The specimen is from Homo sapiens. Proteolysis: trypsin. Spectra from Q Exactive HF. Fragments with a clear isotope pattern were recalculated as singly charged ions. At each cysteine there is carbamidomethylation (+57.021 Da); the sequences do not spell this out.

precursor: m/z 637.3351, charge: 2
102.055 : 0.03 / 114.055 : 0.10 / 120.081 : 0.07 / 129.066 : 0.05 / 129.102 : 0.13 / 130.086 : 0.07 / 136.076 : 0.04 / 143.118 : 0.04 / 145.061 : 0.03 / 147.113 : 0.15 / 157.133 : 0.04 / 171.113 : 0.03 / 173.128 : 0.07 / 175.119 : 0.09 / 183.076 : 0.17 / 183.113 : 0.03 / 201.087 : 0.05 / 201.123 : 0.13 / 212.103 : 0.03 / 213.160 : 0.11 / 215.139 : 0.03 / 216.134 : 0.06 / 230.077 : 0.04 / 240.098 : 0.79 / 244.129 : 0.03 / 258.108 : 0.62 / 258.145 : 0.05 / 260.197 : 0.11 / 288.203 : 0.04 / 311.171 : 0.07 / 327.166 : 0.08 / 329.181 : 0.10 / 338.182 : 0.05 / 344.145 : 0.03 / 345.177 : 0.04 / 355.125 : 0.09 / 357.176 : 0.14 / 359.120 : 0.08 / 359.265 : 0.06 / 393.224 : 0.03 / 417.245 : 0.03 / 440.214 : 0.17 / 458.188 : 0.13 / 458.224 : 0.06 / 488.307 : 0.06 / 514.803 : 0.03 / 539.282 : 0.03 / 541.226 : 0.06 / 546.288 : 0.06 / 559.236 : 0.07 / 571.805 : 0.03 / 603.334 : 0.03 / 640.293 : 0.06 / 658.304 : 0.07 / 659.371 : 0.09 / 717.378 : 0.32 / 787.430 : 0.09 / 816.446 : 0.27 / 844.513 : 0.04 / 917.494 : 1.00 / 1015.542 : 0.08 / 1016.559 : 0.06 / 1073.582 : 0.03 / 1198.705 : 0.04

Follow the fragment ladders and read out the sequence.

The 2+ precursor ion, m/z 637.3351, has neutral mass 1272.656 Da.

y series from the C-terminal end, starting value H2O + H+ (19.018):
y1 147.113: +128.095 = K
y2 260.197: +113.084 = L/I
y3 359.265: +99.068 = V
y4 488.307: +129.042 = E
y5 603.334: +115.027 = D
y6 717.378: +114.044 = N
y7 816.446: +99.068 = V
y8 917.494: +101.048 = T
y9 1016.559: +99.065 = V
y10 1073.582: +57.023 = G
From: last y ion; to: whole peptide (MH+); difference: 200.08 = maybe A + E; order not shown

Reading from the N-terminal end, the b series starts at a proton (1.007):
b1 114.055: +113.048 = A with the terminal +42.01
b2 201.087: +87.032 = S
b3 258.108: +57.021 = G
b4 357.176: +99.068 = V
b5 458.224: +101.048 = T

For the matched peptide, (ac)-ASGVTVNDEVIK, the calculated mass is 1272.656 Da. Note that the steps do not separate L from I.

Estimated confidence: 0.99
Peak labels: E immonium (102.055) | b1 (114.055) | y1-H2O (129.102) | y1-NH3 (130.086) | internal SG (145.061) | y1 (147.113) | internal VT-CO (173.128) | b2-H2O (183.076) | internal VT-H2O (183.113) | b2 (201.087) | internal VT (201.123) | internal VI (213.160) | internal ND (230.077) | b3-H2O (240.098) | internal SGV (244.129) | b3 (258.108) | internal GVT (258.145) | y2 (260.197) | a4 (329.181) | internal DEV (344.145) | internal SGVT (345.177) | b4 (357.176) | internal NDE (359.120) | y3 (359.265) | b5-H2O (440.214) | internal VNDE (458.188) | b5 (458.224) | y4 (488.307) | b6-H2O (539.282) | y11-H2O^2 (571.805) | y5 (603.334) | y6 (717.378) | y7 (816.446) | y8 (917.494) | y9 (1016.559) | y10 (1073.582)